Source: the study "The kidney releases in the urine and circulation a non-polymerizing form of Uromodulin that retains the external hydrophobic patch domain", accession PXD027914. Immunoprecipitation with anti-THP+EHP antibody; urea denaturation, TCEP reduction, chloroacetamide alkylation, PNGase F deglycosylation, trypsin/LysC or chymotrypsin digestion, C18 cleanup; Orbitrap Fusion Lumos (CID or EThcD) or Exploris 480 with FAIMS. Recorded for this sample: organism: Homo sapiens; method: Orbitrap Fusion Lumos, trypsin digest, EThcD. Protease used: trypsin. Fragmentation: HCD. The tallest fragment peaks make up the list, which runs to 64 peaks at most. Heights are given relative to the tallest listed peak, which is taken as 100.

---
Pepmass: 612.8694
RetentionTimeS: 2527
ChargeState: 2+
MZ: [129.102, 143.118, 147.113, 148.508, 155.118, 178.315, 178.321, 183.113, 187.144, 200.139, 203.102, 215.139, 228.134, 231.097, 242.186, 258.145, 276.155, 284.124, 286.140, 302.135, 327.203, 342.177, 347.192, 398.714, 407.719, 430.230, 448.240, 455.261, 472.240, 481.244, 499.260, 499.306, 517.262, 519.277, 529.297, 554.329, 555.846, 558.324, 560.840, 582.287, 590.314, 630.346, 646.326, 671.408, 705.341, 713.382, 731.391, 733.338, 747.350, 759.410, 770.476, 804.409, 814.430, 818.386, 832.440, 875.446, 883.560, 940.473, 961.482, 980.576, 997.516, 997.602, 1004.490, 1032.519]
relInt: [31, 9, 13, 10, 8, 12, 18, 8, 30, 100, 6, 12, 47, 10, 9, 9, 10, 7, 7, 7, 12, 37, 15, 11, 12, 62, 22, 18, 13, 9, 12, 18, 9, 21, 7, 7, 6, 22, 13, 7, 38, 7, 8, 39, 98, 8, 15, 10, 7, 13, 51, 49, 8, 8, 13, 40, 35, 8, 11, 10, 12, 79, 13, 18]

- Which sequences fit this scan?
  {"NINLVIKPGEK": "almost certain"}

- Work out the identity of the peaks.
  200.139 [a2], 997.602 [y9], 430.230 [y4], 770.476 [y7], 228.134 [b2], 671.408 [y6], 342.177 [b3], 883.560 [y8], 129.102 [y1-H2O], 558.324 [y5], 455.261 [b4], 499.306 [y9++], 147.113 [y1], 327.203 [y6-H2O++], 980.576 [y9-NH3], 276.155 [y2], 242.186 [internal IK], 258.145 [y2-H2O], 554.329 [b5], 284.124 [internal PGE], 555.846 [y10++]
Probably mixed in: TLKGETTTEAVDAATAEK, 3+, precursor 612.65. Ions: 215.139 [b2], 347.192 [y3], 448.240 [y4], 519.277 [y5], 529.297 [b5], 590.314 [y6], 630.346 [b6], 705.341 [y7], 731.391 [b7], 804.409 [y8], 832.440 [b8], 875.446 [y9], 961.482 [b9], 1004.490 [y10], 1032.519 [b10]